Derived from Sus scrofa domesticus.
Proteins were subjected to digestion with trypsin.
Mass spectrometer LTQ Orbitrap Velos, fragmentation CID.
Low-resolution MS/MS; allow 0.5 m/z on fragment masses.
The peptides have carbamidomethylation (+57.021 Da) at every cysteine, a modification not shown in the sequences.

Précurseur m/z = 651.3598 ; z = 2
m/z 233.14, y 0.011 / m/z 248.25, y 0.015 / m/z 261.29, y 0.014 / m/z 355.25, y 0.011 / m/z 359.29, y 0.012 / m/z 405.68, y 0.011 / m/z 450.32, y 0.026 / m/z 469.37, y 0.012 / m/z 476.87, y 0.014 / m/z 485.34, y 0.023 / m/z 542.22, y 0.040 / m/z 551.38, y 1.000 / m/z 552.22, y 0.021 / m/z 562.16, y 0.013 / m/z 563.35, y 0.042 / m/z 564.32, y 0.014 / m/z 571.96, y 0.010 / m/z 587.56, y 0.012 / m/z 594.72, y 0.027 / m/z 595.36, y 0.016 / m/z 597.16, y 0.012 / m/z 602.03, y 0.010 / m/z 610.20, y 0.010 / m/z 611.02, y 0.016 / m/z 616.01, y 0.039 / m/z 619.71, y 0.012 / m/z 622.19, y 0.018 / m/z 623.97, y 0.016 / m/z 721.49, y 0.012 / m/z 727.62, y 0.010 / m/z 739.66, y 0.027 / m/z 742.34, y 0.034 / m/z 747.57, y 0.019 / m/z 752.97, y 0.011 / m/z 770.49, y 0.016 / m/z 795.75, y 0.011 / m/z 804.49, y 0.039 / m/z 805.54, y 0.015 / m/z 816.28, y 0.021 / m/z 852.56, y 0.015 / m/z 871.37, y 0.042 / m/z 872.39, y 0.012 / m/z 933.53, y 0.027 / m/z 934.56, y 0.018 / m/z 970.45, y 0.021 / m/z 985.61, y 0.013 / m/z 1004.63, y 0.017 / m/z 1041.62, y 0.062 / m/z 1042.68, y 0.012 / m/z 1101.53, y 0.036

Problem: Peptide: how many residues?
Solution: The peptide is 12 residues long.

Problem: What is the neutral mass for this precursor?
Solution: The m/z less the proton mass (1.00728), all multiplied by 2, is 1300.705 Da.

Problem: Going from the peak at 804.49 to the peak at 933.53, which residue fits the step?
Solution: The residue mass of glutamate (E) is 129.04, which matches the gap of 129.04.

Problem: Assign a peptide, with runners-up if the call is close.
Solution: ISPAEGIALW(ox)TK
Match probability: 90%

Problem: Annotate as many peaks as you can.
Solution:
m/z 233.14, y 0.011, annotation unknown / m/z 248.25, y 0.015, annotation unknown / m/z 261.29, y 0.014, annotation unknown / m/z 355.25, y 0.011, annotation unknown / m/z 359.29, y 0.012, annotation unknown / m/z 405.68, y 0.011, annotation unknown / m/z 450.32, y 0.026, annotation y3+ / m/z 469.37, y 0.012, annotation unknown / m/z 476.87, y 0.014, annotation unknown / m/z 485.34, y 0.023, annotation unknown / m/z 542.22, y 0.040, annotation unknown / m/z 551.38, y 1.000, annotation y10++ / m/z 552.22, y 0.021, annotation unknown / m/z 562.16, y 0.013, annotation unknown / m/z 563.35, y 0.042, annotation y4+ / m/z 564.32, y 0.014, annotation y4+ iso1 / m/z 571.96, y 0.010, annotation unknown / m/z 587.56, y 0.012, annotation unknown / m/z 594.72, y 0.027, annotation y11++ / m/z 595.36, y 0.016, annotation unknown / m/z 597.16, y 0.012, annotation unknown / m/z 602.03, y 0.010, annotation unknown / m/z 610.20, y 0.010, annotation unknown / m/z 611.02, y 0.016, annotation unknown / m/z 616.01, y 0.039, annotation unknown / m/z 619.71, y 0.012, annotation unknown / m/z 622.19, y 0.018, annotation unknown / m/z 623.97, y 0.016, annotation unknown / m/z 721.49, y 0.012, annotation unknown / m/z 727.62, y 0.010, annotation unknown / m/z 739.66, y 0.027, annotation unknown / m/z 742.34, y 0.034, annotation unknown / m/z 747.57, y 0.019, annotation unknown / m/z 752.97, y 0.011, annotation unknown / m/z 770.49, y 0.016, annotation unknown / m/z 795.75, y 0.011, annotation unknown / m/z 804.49, y 0.039, annotation y7+ / m/z 805.54, y 0.015, annotation y7+ iso1 / m/z 816.28, y 0.021, annotation unknown / m/z 852.56, y 0.015, annotation unknown / m/z 871.37, y 0.042, annotation unknown / m/z 872.39, y 0.012, annotation unknown / m/z 933.53, y 0.027, annotation y8+ / m/z 934.56, y 0.018, annotation y8+ iso1 / m/z 970.45, y 0.021, annotation unknown / m/z 985.61, y 0.013, annotation unknown / m/z 1004.63, y 0.017, annotation unknown / m/z 1041.62, y 0.062, annotation unknown / m/z 1042.68, y 0.012, annotation unknown / m/z 1101.53, y 0.036, annotation y10+

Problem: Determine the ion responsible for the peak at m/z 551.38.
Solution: It is y10++ at m/z 551.38: the last 10 residues (PAEGIALWTK), charge 2+.

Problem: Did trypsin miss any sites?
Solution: Missed sites: 0.